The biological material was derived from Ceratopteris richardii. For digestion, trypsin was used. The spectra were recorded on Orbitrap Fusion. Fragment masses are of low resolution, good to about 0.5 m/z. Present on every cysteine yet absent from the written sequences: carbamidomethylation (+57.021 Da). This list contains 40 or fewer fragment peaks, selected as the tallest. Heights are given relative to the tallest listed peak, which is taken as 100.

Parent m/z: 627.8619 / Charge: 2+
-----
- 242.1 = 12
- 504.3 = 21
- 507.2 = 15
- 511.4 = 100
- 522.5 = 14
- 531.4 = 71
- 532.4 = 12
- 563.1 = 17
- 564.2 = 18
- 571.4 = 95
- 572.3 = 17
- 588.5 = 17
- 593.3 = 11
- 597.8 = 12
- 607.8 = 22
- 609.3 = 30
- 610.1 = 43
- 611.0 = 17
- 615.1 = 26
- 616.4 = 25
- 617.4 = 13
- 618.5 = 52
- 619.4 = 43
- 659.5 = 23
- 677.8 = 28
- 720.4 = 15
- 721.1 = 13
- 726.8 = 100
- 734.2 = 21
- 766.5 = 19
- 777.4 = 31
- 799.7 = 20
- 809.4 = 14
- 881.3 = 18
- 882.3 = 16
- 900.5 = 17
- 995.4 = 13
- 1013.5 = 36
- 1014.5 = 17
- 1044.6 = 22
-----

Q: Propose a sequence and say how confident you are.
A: {"LQLQIADLQGR": 0.99}

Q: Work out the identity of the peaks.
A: 571.4 (y10++); 618.5 (precursor-H2O++); 1013.5 (y9); 659.5 (y6); 588.5 (y5); 1014.5 (y9 isotope); 900.5 (y8); 242.1 (b2)

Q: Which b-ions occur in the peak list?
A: b2.